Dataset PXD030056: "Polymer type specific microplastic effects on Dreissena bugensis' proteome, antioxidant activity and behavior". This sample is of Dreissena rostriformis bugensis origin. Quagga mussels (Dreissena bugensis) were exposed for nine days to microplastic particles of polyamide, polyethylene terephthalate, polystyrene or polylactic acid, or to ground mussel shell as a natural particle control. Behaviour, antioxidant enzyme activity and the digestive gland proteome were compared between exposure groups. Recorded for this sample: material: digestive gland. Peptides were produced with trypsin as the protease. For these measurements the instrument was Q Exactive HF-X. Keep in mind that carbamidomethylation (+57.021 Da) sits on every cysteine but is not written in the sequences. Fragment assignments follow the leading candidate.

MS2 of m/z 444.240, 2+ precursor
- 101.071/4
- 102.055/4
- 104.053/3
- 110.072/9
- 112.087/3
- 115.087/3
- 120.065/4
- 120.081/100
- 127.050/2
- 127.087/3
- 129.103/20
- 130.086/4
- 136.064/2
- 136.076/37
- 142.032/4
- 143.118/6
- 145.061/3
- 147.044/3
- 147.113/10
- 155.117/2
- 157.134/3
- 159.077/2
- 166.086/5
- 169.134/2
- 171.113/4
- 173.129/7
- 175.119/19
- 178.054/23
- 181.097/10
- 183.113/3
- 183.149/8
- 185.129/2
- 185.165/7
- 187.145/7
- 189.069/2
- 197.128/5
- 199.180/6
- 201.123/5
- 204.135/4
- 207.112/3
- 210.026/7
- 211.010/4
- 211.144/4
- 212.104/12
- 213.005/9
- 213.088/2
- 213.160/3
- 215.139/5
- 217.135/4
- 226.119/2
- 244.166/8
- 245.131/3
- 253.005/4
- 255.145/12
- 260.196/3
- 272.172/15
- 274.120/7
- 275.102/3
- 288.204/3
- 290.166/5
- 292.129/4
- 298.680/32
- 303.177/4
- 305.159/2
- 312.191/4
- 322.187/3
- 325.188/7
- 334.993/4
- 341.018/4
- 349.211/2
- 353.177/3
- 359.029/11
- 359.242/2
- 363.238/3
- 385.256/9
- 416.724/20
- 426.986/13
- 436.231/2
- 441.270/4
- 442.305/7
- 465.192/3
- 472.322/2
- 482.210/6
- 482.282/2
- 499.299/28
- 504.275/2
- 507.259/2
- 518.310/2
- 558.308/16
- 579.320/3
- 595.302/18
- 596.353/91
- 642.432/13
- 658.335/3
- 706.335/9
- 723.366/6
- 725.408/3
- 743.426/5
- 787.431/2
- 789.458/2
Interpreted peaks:
y1 +R	175.119
y2 +P	272.172
y3 +L	385.256
y4 +N	499.299
y5 +P	596.353
y5^2	298.680
y6 +F	743.426
b2 +GS	145.061
b3 +F	292.129
y2-17	255.145
y5-17	579.320
y5-17^2	290.166
b2-18	127.050
b3-18	274.120
int(LP-28)	183.149
int(LP)	211.144
int(PN)	212.104
int(FP-28)	217.135
int(FP)	245.131
int(PNL)	325.188
R-17 immonium	112.087
F immonium	120.081
Peptide call: GSFPNLPR
Assignment confidence: high
Alternatives: none found
Molecular formula: C40H62N12O11 | Calculated monoisotopic mass: 886.4661 Da | Share of listed intensity explained: 46% | From protein: Uncharacterized protein (DPMN_171461, A0A9D4IFL1) | Protein positions: 2169-2176 | Precursor neutral mass: 886.465 Da | Order taken from the database: G1-S2